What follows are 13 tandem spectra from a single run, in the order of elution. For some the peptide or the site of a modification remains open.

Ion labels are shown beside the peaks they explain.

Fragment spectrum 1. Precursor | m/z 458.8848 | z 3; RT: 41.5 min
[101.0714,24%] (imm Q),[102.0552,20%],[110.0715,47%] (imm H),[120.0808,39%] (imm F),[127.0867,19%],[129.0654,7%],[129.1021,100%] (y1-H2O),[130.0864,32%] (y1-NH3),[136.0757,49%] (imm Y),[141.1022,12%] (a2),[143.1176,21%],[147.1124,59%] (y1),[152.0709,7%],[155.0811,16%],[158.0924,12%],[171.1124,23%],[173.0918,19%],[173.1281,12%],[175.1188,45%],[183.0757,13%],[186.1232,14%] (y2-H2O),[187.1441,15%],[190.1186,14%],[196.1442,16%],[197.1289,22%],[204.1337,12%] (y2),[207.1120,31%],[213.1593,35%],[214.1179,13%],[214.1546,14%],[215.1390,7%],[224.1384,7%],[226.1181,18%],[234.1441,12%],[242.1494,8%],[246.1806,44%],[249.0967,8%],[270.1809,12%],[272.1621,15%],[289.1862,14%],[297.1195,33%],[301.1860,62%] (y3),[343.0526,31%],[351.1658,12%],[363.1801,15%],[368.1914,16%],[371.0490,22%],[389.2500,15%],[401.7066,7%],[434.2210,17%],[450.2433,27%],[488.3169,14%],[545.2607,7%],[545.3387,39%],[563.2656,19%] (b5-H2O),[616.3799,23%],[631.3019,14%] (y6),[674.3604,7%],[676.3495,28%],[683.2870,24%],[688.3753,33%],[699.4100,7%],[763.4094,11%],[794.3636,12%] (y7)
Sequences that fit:
1) APQHFYN[Deamidated]SQPGK (prob. 0.85)
2) APQHFYNSQ[Deamidated]PGK (prob. 0.15)

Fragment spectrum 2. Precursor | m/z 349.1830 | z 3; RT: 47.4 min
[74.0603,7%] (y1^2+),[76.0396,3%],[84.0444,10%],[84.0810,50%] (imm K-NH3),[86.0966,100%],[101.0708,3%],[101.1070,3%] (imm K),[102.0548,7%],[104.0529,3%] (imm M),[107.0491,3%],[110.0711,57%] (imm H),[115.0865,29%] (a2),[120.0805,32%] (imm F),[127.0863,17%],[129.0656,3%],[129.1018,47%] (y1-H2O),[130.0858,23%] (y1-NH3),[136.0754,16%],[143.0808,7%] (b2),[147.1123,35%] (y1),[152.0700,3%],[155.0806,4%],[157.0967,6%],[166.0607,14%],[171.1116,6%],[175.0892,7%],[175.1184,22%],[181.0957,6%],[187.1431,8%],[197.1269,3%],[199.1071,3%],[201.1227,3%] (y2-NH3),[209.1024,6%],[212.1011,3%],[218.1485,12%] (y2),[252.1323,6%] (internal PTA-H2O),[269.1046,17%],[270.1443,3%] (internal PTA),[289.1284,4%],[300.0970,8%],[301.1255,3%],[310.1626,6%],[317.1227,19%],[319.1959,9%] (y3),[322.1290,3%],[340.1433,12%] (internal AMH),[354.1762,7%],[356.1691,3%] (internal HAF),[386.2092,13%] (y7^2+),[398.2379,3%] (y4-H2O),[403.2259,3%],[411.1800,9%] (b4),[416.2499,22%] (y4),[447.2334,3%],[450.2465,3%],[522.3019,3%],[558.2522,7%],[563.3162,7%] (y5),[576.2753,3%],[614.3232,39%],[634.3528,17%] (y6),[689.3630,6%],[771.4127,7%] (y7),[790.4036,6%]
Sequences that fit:
1) AAMHAFPTAK selected as M+1 (prob. 0.99)

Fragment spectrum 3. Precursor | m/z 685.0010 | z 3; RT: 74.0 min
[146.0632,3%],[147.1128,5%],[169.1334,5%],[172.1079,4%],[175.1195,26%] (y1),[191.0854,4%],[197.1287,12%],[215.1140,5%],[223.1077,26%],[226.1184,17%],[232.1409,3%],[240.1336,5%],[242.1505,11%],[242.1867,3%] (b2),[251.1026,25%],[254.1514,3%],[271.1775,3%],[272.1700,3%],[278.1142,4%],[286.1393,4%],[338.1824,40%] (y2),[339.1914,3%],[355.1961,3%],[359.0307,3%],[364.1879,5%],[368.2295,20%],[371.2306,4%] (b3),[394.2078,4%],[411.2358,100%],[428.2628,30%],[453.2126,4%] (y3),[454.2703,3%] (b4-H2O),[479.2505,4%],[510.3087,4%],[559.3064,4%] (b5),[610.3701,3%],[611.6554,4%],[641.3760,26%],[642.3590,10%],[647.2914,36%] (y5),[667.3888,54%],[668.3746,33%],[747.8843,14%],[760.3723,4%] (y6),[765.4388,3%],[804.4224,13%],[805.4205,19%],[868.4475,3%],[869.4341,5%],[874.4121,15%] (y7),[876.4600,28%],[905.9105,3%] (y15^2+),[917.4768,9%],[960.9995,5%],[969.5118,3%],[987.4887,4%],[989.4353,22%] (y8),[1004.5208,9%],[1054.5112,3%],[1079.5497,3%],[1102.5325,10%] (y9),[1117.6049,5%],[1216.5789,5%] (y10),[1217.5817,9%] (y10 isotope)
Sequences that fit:
1) LKETSNYNIDNLGHDYR selected as M+1 (prob. 0.99)

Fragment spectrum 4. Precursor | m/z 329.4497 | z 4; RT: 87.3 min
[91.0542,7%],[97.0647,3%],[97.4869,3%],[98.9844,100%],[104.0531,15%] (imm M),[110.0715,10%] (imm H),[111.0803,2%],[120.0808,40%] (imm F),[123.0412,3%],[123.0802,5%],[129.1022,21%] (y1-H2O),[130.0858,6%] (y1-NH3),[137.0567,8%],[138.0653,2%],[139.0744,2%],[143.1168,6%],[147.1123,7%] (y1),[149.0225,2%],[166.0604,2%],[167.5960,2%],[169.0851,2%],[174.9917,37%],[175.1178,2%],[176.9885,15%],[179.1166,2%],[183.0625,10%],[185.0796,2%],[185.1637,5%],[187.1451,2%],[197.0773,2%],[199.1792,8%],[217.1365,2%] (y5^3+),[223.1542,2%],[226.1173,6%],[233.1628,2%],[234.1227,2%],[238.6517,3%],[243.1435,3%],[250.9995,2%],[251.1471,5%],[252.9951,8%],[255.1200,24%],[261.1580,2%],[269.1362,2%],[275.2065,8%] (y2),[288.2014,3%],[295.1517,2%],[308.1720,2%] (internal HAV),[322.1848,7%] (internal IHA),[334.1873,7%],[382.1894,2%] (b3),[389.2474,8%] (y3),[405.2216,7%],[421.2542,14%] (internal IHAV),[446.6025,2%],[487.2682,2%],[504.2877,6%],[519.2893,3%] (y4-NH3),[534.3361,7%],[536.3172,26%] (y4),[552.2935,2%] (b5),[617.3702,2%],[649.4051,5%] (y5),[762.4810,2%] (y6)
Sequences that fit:
1) MIHAVLIFNKK selected as M+1 (prob. 0.99)

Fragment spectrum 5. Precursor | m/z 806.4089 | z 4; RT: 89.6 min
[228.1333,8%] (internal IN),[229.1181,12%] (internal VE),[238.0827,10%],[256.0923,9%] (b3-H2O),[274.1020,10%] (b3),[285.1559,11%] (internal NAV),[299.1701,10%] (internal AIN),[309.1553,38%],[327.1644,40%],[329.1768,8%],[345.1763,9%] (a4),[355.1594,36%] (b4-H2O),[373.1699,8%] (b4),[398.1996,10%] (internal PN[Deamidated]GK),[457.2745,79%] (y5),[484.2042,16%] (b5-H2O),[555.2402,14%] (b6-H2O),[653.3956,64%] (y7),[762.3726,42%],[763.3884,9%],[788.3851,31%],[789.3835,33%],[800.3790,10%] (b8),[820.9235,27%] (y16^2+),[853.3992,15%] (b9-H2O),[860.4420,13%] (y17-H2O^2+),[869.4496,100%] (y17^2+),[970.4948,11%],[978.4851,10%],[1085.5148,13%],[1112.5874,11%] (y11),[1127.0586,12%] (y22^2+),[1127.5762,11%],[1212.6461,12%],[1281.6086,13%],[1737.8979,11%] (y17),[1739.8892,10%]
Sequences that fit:
1) EGSVEAINAVNNSSLPN[Deamidated]GKEVSDEKPVPGGVK (prob. 0.80)

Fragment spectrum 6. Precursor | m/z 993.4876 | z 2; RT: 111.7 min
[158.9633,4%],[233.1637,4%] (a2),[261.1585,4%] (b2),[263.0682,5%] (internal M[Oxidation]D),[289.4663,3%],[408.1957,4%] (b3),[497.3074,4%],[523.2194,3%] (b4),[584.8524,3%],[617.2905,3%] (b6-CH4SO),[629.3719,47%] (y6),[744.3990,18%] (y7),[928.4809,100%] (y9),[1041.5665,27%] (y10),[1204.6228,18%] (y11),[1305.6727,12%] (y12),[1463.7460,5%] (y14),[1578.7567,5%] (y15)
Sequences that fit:
1) FLM[Oxidation]DGTTYLPSN[Deamidated]GGIVQR (prob. 0.99)

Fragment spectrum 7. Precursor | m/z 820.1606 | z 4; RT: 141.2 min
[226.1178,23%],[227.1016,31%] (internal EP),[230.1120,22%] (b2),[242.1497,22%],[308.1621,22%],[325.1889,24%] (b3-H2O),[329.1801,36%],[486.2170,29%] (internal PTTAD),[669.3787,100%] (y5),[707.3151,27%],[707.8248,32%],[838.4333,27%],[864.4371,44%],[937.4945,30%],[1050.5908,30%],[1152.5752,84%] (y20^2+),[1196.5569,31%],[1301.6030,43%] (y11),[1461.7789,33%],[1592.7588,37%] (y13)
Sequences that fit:
1) QTLEEDGVVPTTADIIYKDETASEPHFLR selected as M+3 (prob. 0.60)

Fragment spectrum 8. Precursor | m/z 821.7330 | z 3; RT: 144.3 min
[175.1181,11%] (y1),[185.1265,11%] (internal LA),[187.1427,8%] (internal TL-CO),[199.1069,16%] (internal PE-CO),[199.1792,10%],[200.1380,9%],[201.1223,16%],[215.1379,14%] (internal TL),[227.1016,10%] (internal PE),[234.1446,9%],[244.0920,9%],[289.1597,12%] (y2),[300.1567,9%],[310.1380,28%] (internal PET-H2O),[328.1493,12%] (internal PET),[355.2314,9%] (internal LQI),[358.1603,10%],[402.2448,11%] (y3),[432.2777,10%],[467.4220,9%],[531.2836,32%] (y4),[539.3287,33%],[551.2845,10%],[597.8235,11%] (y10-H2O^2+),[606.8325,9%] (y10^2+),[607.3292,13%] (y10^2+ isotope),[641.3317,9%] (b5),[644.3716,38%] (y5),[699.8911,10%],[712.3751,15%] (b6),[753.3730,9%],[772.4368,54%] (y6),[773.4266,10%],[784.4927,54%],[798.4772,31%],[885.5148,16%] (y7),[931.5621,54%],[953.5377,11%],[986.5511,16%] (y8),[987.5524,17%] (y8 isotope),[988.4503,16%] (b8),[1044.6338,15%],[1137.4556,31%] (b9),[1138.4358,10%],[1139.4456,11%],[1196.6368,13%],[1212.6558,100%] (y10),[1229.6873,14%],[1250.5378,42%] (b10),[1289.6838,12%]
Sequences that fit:
1) VYQHLAM[Oxidation]EC[Methylthio]LPETLQIEINR selected as M+1 (prob. 0.99)

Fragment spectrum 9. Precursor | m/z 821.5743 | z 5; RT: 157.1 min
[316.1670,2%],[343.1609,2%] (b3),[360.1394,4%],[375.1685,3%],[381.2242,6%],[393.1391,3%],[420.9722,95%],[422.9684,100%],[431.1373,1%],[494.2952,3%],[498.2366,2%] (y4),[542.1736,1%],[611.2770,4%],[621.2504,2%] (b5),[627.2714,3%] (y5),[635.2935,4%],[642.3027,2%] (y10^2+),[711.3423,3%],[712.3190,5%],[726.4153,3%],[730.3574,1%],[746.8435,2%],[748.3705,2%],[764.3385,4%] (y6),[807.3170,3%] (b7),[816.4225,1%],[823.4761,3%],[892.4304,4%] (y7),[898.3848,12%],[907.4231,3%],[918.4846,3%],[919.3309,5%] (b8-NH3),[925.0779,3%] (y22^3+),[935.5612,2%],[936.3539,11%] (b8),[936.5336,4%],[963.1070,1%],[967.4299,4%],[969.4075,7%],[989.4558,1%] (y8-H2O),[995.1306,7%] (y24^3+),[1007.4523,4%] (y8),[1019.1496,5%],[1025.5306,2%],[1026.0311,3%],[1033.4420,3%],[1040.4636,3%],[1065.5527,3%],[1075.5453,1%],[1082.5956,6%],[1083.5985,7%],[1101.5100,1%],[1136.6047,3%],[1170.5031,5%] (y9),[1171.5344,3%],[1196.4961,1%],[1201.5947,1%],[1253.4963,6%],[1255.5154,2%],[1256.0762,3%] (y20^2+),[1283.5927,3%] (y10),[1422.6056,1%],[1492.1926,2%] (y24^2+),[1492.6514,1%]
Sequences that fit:
1) LDNYDADEIAPLC[Methylthio]IEHDLKEEAFEIYDKHEMYGK selected as M+1 (prob. 0.90)

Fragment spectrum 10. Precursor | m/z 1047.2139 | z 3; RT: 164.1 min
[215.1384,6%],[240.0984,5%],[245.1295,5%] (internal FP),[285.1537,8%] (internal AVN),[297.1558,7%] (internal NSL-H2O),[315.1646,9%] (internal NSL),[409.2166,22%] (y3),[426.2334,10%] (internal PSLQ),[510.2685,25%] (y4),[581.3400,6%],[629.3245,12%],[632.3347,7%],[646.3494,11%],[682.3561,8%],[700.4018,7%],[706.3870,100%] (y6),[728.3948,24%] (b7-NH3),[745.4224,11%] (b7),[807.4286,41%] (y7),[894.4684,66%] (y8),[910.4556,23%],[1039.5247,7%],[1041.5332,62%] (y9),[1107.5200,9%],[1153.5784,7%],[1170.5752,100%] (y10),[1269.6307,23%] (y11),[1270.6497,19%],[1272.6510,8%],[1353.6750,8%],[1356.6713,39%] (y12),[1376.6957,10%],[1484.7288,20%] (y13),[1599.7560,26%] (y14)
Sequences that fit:
1) LAVNSLFPSLQQQLDQSVEFSTPVTSFR selected as M+1 (prob. 0.85)

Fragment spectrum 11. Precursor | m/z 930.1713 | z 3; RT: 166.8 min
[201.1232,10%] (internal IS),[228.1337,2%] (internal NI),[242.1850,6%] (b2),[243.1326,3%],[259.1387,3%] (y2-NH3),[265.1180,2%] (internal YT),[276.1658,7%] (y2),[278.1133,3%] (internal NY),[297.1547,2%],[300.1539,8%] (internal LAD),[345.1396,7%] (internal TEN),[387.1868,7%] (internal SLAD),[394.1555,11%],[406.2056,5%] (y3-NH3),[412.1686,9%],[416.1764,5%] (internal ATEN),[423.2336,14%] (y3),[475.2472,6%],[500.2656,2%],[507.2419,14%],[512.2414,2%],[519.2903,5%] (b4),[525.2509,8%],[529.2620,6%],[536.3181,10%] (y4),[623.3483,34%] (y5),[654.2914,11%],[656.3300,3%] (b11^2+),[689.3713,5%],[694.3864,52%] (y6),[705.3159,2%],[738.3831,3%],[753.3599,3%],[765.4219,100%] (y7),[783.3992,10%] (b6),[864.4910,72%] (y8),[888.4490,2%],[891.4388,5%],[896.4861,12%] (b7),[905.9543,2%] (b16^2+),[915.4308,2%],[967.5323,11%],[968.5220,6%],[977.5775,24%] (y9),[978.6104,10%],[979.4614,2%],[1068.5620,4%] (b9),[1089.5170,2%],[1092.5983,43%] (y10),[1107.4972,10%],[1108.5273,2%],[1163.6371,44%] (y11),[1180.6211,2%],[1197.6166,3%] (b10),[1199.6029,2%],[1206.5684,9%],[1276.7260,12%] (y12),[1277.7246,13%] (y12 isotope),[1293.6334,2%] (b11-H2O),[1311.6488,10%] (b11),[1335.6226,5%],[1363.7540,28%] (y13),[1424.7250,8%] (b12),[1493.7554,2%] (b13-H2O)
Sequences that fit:
1) LKNYTYLATENISLADLVAASIFTR selected as M+1 (prob. 0.99)

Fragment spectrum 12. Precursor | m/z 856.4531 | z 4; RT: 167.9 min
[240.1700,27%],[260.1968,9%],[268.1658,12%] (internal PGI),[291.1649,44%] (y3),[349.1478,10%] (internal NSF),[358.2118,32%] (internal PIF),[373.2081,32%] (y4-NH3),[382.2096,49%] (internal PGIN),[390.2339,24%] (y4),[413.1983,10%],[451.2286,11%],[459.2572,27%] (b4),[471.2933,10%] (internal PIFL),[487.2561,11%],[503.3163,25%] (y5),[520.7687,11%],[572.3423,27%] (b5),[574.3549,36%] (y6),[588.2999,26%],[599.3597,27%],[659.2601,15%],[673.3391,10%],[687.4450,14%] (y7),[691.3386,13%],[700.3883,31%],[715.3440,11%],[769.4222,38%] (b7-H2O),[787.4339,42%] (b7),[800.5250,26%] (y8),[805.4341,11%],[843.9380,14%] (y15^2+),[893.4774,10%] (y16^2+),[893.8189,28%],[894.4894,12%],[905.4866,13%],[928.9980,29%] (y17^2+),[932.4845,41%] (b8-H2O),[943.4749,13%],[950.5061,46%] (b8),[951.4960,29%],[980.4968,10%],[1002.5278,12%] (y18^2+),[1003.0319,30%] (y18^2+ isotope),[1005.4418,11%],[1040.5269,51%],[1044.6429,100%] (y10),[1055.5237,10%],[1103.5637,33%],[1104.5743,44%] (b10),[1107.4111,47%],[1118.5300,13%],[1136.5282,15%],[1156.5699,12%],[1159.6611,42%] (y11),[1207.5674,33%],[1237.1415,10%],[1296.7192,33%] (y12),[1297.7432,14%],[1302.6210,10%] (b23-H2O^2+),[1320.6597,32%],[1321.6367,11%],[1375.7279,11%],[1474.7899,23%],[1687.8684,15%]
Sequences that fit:
1) TPIFLQSYPGINSFAVNEFHDPFLLALVGSK selected as M+1 (prob. 0.55)
2) TPIFLQSYPGIN[Deamidated]SFAVNEFHDPFLLALVGSK (prob. 0.45)

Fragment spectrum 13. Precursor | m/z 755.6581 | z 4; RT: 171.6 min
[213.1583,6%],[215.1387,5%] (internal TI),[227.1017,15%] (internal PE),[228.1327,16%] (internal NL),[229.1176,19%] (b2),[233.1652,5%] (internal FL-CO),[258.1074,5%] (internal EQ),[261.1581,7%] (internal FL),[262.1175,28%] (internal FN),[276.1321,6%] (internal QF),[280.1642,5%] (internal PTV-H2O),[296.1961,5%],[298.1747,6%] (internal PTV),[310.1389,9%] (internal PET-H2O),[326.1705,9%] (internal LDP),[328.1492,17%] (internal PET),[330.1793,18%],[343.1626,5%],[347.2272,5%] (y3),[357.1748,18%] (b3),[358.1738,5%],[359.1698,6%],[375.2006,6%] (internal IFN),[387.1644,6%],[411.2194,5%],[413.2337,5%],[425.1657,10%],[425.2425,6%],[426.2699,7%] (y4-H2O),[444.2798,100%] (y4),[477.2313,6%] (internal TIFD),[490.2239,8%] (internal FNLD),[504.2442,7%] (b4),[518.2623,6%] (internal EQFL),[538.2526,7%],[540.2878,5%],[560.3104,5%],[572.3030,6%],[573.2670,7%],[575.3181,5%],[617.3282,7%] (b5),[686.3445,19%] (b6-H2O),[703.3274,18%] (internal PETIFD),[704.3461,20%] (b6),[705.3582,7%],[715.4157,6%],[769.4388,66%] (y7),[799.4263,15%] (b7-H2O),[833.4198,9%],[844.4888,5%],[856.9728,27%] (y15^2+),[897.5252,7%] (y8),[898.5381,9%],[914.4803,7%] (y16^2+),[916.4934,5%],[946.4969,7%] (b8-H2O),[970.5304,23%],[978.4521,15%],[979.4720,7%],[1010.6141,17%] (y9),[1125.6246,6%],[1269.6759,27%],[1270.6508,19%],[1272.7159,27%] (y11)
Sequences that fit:
1) VEQFLSIFNLDPETIFDLKPLDPTVK selected as M+1 (prob. 0.90)

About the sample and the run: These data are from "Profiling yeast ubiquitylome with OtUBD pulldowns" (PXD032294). Taxonomy: Saccharomyces cerevisiae. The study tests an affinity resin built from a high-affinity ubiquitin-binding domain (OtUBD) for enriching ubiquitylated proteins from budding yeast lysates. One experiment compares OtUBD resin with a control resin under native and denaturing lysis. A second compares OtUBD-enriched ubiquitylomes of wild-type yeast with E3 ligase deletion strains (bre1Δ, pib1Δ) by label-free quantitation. Sample conditions: material: whole cell lysate, affinity pulldown eluate; medium: YPD; time: mid-exponential phase. Enzyme used for proteolysis: trypsin. These spectra were measured on Q Exactive.